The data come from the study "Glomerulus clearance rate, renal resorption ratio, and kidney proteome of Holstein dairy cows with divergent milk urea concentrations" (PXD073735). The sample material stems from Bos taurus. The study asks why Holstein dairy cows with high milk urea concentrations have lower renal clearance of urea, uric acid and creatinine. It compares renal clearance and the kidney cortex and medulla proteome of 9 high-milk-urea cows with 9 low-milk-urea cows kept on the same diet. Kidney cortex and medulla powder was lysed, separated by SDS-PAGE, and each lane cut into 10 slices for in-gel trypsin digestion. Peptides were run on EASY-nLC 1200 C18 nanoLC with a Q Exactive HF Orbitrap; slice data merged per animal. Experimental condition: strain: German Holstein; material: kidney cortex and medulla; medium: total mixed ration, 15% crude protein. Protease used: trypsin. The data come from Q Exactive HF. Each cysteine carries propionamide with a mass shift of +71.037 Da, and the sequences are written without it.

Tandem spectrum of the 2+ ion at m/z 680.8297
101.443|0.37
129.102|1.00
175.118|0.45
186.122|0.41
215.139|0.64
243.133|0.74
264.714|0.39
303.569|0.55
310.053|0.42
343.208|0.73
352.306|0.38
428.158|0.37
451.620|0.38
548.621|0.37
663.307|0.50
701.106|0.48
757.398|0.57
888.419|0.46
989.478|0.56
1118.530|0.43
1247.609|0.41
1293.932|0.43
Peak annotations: 243.13 [b_2] | 343.21 [y_3] | 215.14 [a_2] | 757.40 [y_7] | 989.48 [y_9] | 888.42 [y_8] | 175.12 [y_1] | 1118.53 [y_10]
Putative peptide: IEETMNQATPAR (prob. 0.99)
Chemical formula: C55H93N17O21S | Monoisotopic mass: 1359.6453 Da | Precursor error: -0.3 ppm | Matched intensity: 41% | Bonds covered: 6 of 11 | From protein: Calcium dependent secretion activator 2 (CADPS2, A0A3Q1N8H5) | Neutral mass: 1359.645 Da